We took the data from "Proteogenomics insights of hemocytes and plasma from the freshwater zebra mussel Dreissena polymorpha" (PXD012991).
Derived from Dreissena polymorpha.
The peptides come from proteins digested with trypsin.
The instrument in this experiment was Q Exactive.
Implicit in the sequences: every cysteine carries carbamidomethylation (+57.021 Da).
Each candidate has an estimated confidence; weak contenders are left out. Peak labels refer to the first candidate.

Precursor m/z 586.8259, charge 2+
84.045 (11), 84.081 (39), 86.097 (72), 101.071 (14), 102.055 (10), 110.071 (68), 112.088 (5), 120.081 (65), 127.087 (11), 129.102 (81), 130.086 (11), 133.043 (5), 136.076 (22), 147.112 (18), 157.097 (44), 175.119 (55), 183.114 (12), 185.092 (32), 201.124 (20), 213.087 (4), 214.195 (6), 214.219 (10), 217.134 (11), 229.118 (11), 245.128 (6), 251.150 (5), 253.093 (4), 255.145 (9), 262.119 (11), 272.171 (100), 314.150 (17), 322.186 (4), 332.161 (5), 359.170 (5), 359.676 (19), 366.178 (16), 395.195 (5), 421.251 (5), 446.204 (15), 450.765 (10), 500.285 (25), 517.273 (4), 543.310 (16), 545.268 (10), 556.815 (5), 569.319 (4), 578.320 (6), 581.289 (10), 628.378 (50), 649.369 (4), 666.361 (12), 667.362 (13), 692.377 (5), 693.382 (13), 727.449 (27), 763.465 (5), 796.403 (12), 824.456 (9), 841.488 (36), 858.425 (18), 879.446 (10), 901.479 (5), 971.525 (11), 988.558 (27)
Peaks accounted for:
84.045: E-H2O immonium
84.081: K-NH3 immonium
102.055: E immonium
112.088: R-NH3 immonium
120.081: F immonium
157.097: a2
175.119: y1
185.092: b2
201.124: internal VE-CO
217.134: internal PF-CO
229.118: internal VE
245.128: internal PF
255.145: y2-NH3
262.119: internal FN
272.171: y2
314.150: b3-H2O
332.161: b3
359.170: internal PFN
421.251: y7^2+
446.204: b4
500.285: y4
543.310: y9^2+
545.268: b5
628.378: y5
727.449: y6
824.456: y7-NH3
841.488: y7
901.479: b8
971.525: y8-NH3
988.558: y8
Proposed sequence: SPFNVKVEPR
Conf.: 99%
Mods: none
Elemental formula: C53H85N15O15
Precursor mass error: +2.0 ppm
Intensity explained: 57%
Backbone bonds with an ion: 8 of 9
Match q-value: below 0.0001
Protein: Uncharacterized protein (DPMN_118122, A0A9D4JN80)
Taxon: Dreissena polymorpha
Precursor neutral mass: 1171.637 Da
Order taken from the database: V7-E8